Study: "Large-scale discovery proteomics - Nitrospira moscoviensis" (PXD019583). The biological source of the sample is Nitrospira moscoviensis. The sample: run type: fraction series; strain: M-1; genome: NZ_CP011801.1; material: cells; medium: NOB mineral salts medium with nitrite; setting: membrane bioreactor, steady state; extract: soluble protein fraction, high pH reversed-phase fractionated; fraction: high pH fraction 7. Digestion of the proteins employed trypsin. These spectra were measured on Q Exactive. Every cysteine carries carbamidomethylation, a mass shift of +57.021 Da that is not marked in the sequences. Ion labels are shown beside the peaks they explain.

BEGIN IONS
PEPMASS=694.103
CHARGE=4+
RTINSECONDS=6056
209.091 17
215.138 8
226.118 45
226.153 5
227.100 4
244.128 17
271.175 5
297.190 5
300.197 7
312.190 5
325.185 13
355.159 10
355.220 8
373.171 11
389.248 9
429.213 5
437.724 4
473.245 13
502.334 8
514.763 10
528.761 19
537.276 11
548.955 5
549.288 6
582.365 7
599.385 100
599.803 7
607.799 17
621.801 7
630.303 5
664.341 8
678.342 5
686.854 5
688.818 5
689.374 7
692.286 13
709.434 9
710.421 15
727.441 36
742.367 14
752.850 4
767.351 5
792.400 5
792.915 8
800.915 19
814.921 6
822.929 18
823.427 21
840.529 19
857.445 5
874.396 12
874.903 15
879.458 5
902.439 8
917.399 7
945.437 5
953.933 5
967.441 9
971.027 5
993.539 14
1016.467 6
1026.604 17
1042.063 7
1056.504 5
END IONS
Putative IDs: unidentified
Precursor neutral mass: 2772.383 Da